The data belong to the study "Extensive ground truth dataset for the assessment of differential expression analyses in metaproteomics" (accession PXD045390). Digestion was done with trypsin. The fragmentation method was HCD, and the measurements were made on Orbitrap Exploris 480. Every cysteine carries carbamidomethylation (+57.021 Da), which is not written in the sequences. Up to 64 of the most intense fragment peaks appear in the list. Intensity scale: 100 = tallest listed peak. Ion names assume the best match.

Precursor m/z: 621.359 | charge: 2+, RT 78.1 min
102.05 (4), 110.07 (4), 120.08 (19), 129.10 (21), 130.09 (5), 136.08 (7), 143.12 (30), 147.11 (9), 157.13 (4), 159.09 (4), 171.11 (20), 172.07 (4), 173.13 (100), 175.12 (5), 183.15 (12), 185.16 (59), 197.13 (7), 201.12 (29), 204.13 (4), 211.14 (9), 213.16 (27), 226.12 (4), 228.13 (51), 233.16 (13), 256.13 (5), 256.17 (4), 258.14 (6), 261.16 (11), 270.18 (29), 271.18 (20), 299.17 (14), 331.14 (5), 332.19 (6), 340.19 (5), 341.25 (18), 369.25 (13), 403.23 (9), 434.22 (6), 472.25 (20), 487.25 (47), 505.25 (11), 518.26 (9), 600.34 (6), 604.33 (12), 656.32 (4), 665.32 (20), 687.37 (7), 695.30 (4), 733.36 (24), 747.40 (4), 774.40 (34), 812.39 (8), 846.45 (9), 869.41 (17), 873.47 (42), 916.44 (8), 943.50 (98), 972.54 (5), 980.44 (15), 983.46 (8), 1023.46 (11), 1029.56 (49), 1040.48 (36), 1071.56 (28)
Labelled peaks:
102.05  imm E
129.10  y1-H2O
130.09  y1-NH3
147.11  y1
185.16  a2
204.13  y2
213.16  b2
256.17  int(GVV)
270.18  b3
341.25  a4
369.25  b4
487.25  y5
600.34  y6
687.37  y7
774.40  y8
873.47  y9
972.54  y10
1029.56  y11
Call: VIGVVSSLPGEGK (99%)
Theoretical neutral mass: 1240.7027 Da
Matched intensity: 34%
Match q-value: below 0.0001
Order not fixed by the main ion series: V1-I2, P9-E11
Probably mixed in: SLGNGFFDAANK [z=2] - b2 201.12, b3 258.14, y2 261.16, y3 332.19, y4 403.23, y5 518.26, y6 665.32, y7 812.39, y8 869.41, y9 983.46, y10 1040.48